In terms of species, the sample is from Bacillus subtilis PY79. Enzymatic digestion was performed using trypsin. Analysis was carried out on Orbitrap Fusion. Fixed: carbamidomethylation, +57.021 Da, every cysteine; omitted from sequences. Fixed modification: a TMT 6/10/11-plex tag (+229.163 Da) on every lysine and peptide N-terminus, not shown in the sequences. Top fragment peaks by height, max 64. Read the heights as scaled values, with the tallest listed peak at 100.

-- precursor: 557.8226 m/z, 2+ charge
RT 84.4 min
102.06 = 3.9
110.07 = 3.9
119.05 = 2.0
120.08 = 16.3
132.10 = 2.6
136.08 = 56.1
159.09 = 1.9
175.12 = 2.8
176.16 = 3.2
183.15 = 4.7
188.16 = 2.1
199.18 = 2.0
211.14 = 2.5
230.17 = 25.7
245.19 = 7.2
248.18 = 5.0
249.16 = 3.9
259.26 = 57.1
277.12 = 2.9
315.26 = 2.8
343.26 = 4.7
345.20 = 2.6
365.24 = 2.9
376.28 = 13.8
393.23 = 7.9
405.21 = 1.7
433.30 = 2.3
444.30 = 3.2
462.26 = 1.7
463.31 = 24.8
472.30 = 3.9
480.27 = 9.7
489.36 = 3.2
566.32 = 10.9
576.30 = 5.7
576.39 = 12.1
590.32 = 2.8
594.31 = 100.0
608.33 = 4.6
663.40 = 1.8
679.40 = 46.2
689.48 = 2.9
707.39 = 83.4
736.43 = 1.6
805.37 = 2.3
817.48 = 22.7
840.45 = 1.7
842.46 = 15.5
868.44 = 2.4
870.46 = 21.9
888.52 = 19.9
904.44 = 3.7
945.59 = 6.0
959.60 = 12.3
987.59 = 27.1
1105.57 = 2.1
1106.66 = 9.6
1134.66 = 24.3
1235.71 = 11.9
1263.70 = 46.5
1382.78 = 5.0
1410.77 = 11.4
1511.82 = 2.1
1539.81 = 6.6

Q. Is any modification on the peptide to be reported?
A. No, none.

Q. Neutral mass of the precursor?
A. That works out to 1113.631 Da: (m/z − 1.00728) × 2.

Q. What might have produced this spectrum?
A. {"YSNLYLL": 0.99}

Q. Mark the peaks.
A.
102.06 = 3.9 unassigned
110.07 = 3.9 unassigned
119.05 = 2.0 unassigned
120.08 = 16.3 unassigned
132.10 = 2.6 y1
136.08 = 56.1 imm. Y
159.09 = 1.9 unassigned
175.12 = 2.8 unassigned
176.16 = 3.2 unassigned
183.15 = 4.7 unassigned
188.16 = 2.1 unassigned
199.18 = 2.0 unassigned
211.14 = 2.5 unassigned
230.17 = 25.7 tag ion
245.19 = 7.2 y2
248.18 = 5.0 unassigned
249.16 = 3.9 unassigned
259.26 = 57.1 unassigned
277.12 = 2.9 unassigned
315.26 = 2.8 unassigned
343.26 = 4.7 unassigned
345.20 = 2.6 unassigned
365.24 = 2.9 a1
376.28 = 13.8 unassigned
393.23 = 7.9 b1
405.21 = 1.7 unassigned
433.30 = 2.3 unassigned
444.30 = 3.2 unassigned
462.26 = 1.7 b2-H2O
463.31 = 24.8 unassigned
472.30 = 3.9 unassigned
480.27 = 9.7 b2
489.36 = 3.2 unassigned
566.32 = 10.9 a3
576.30 = 5.7 b3-H2O
576.39 = 12.1 unassigned
590.32 = 2.8 unassigned
594.31 = 100.0 b3
608.33 = 4.6 unassigned
663.40 = 1.8 unassigned
679.40 = 46.2 a4
689.48 = 2.9 unassigned
707.39 = 83.4 b4
736.43 = 1.6 unassigned
805.37 = 2.3 unassigned
817.48 = 22.7 unassigned
840.45 = 1.7 unassigned
842.46 = 15.5 a5
868.44 = 2.4 unassigned
870.46 = 21.9 b5
888.52 = 19.9 unassigned
904.44 = 3.7 unassigned
945.59 = 6.0 unassigned
959.60 = 12.3 unassigned
987.59 = 27.1 unassigned
1105.57 = 2.1 unassigned
1106.66 = 9.6 unassigned
1134.66 = 24.3 unassigned
1235.71 = 11.9 unassigned
1263.70 = 46.5 unassigned
1382.78 = 5.0 unassigned
1410.77 = 11.4 unassigned
1511.82 = 2.1 unassigned
1539.81 = 6.6 unassigned

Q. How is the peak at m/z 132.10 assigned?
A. That peak, m/z 132.10, is y1: the last residue (L), charge 1+.